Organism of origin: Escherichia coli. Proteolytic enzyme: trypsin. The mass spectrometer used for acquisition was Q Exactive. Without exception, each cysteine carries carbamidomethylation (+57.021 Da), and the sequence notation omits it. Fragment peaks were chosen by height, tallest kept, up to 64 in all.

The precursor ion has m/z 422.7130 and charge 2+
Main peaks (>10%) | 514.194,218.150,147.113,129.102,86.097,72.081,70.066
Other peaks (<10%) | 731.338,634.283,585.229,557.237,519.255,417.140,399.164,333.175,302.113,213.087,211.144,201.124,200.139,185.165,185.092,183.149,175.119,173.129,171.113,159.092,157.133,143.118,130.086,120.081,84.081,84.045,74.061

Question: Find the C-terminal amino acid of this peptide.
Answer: K, that is, lysine.

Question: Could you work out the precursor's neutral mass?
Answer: With 1.00728 as the proton mass, (m/z − 1.00728) × 2 = 843.411 Da.

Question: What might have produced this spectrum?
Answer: LPDWDAK, 0.99

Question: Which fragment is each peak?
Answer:
147.11  y1
218.15  y2
333.18  y3
519.26  y4
634.28  y5
731.34  y6
211.14  b2
129.10  y1-18
130.09  y1-17
200.14  y2-18
201.12  y2-17
183.15  a2
185.09  internal PD-28
213.09  internal PD
302.11  internal DW
399.16  internal PDW
417.14  internal DWD
514.19  internal PDWD
585.23  internal PDWDA
70.07  imm(P)
84.08  imm(K-17)
86.10  imm(L/I)
159.09  imm(W)

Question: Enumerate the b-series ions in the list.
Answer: b2.